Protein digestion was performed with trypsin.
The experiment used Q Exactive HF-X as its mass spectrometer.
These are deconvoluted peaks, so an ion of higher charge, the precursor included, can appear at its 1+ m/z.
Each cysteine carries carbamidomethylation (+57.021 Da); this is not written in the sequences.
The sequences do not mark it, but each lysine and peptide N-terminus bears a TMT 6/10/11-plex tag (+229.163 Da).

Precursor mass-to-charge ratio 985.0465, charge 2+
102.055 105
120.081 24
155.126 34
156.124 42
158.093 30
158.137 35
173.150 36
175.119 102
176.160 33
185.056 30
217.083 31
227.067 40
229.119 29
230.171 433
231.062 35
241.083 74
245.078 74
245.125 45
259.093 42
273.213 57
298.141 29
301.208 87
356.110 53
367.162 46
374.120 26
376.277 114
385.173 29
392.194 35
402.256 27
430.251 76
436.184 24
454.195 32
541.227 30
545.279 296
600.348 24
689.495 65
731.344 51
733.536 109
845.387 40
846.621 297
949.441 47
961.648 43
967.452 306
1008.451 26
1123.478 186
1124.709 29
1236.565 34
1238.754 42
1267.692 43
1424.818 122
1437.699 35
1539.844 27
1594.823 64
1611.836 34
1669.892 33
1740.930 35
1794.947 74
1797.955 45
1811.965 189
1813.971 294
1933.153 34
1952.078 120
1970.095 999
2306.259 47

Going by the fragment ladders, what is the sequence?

For the precursor at m/z 985.0465 in charge state 2+, the neutral mass is 1968.078 Da.

y series from the C-terminal end, starting value H2O + H+ (19.018):
y1 376.277: +357.259 = K(+229.16)
y2 733.536: +357.259 = K(+229.16)
y3 846.621: +113.085 = L/I
y4 961.648: +115.027 = D
y5 1124.709: +163.061 = Y
y6 1238.754: +114.045 = N
y ion 1424.818: +186.064 = a gap that may be W, or A + D, or E + G (this step gives no order)
y ion 1539.844: +115.026 = D
From the final y ion to the full peptide (MH+): 429.24 = a gap that may be A + E, after taking off the terminal +229.16 (this step gives no order)

For the b series, read from the N-terminus and start from a proton (1.007):
b1 301.208: +300.201 = A with the terminal +229.16
b2 430.251: +129.043 = E
b3 545.279: +115.028 = D
b ion 731.344: +186.065 = a gap that may be W, or A + D, or E + G (this step gives no order)
b ion 845.387: +114.043 = N
b ion 1008.451: +163.064 = Y
b ion 1123.478: +115.027 = D
b ion 1236.565: +113.087 = L/I
Final b -> MH+ less water: 714.51 = possibly K(+229.16) + K(+229.16)

These singly charged ions give only part of the sequence: AED[186.065]NYDLKK. L = Leu or Ile.

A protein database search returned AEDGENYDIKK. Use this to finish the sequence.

186.065: GE, 186.064 by calculation
Its calculated mass is 1968.077 Da, and the precursor gives 1968.078.

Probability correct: 99%
Explained peaks:
* 376.277 = y1
* 733.536 = y2
* 846.621 = y3
* 961.648 = y4
* 1124.709 = y5
* 1238.754 = y6
* 1424.818 = y8
* 1539.844 = y9
* 301.208 = b1
* 430.251 = b2
* 545.279 = b3
* 731.344 = b5
* 845.387 = b6
* 1008.451 = b7
* 1123.478 = b8
* 1236.565 = b9
* 273.213 = a1
* 402.256 = a2
* 102.055 = E immonium
* 230.171 = whole tag